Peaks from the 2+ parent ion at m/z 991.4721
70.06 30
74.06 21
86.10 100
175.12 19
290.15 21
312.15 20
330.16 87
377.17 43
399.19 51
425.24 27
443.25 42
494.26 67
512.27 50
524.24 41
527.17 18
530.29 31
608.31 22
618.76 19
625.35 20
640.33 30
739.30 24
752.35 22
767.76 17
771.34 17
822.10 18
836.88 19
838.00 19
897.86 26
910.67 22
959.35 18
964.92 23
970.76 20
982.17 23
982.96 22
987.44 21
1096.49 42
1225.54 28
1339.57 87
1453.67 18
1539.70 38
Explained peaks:
175.12 y1
290.15 y2
377.17 y3
524.24 y4
752.35 y6
1096.49 y9
1225.54 y10
1339.57 y11
1539.70 y13
330.16 b3
443.25 b4
530.29 b5
312.15 b3-H2O
425.24 b4-H2O
512.27 b5-H2O
625.35 b6-H2O
982.96 prec-NH3(2+)
74.06 imm. T
86.10 imm. L/I
Rank 1: LSELSINETENDLFSDR
Confidence: very high
Modified residues: none
Theoretical neutral mass: 1980.9276 Da
Error: +1.0 ppm
Explained intensity: 59%
Backbone bonds with an ion: 11 of 16
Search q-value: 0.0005
Protein match: Gas vesicle protein F (gvpF, Q02231)
Protein positions: 139-155
Neutral mass: 1980.930 Da

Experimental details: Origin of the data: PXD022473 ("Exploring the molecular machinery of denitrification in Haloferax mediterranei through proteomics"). This one is from Haloferax mediterranei ATCC 33500. Recorded for this sample: strain: R-4 (ATCC 33500); material: membrane fraction (detergent micelles); genotype: wild type; treatment: anaerobic with 50 mM nitrate (denitrifying); time: 6 days anaerobic incubation; medium: 20% salt water with 0.5% yeast extract; extract: Triton X-100 solubilised membrane proteins; method: reversed-phase peptide LC, positive ESI QTOF, Auto MS/MS. The proteins had been digested by trypsin. Fragmented using CID.